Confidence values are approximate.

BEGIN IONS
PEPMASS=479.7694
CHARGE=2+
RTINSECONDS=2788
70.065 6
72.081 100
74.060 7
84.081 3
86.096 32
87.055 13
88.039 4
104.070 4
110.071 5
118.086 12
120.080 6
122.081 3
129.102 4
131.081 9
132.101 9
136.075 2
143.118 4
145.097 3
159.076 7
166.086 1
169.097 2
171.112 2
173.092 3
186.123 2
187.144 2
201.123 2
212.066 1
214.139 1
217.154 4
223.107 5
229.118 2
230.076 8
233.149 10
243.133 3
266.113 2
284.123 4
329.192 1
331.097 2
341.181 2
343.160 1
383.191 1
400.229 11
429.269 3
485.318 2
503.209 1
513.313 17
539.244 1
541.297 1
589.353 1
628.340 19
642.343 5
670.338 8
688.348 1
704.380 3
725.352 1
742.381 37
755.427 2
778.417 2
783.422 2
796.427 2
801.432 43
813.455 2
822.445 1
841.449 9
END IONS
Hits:
- RATALDNVV | 0.99
Calculated mass: 957.5243 Da
Mass error: -0.1 ppm
Intensity explained: 62%
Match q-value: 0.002
Organism: Homo sapiens
Measured neutral mass: 957.524 Da
Stretches of unproven order: R1-T3
Peak identities:
| m/z | ion |
|---|---|
| 72.081 | imm(V) |
| 742.381 | b_7 |
| 86.096 | imm(L/I) |
| 628.340 | b_6 |
| 513.313 | b_5 |
| 87.055 | imm(N) |
| 118.086 | y_1 |
| 400.229 | b_4 |
| 841.449 | b_8 |
| 230.076 | internal DN |
| 74.060 | imm(T) |
| 217.154 | y_2 |
| 88.039 | imm(D) |
| 173.092 | internal AT |
| 145.097 | internal AT-28 |
| 813.455 | a_8 |
| 201.123 | internal LD-28 |
| 485.318 | a_5 |
| 229.118 | internal LD |
| 541.297 | y_5-18 |
| 725.352 | b_7-17 |
| 343.160 | internal LDN |
| 329.192 | b_3 |

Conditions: Organisms in this study: Homo sapiens and Human immunodeficiency virus 1. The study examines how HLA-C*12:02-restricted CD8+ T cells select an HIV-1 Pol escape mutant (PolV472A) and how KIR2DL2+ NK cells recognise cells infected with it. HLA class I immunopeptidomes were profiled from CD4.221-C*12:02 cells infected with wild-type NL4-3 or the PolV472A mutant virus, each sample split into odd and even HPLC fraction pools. Sample details: strain: CD4.221-C*12:02; material: B lymphoblastoid cells; treatment: HIV-1 NL4-3 infection; genotype: virus wild type; time: 3 days post infection; extract: HLA class I peptides (W6/32 immunoprecipitation); fraction: even fraction pool. Measurement was carried out with no protease digestion. Recorded on Q Exactive HF.